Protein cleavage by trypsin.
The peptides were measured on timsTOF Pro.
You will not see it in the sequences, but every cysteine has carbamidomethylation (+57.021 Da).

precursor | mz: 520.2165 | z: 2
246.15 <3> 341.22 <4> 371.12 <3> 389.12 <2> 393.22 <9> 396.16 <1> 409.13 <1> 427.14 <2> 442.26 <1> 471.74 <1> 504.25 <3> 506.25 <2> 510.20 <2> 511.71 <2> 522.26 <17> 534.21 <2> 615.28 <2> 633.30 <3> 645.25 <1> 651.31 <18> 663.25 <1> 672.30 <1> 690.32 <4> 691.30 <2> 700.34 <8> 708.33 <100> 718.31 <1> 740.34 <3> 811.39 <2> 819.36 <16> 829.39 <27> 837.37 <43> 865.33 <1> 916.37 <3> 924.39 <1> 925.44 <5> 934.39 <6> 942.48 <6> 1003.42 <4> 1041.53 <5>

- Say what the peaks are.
  y2 (246.15), b4-H2O (371.12), b4 (389.12), y3 (393.22), y4-H2O (504.25), parent-NH3++ (511.71), y4 (522.26), y5-H2O (633.30), y5 (651.31), y6-H2O (690.32), y6-NH3 (691.30), y6 (708.33), y7-H2O (819.36), y7 (837.37), b8 (865.33), y8 (924.39)

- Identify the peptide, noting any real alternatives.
  DSEGEEFAR
How sure: confident, 99%

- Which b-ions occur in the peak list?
  b4 and b8.

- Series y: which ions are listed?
  y2, y3, y4, y5, y6, y7 and y8.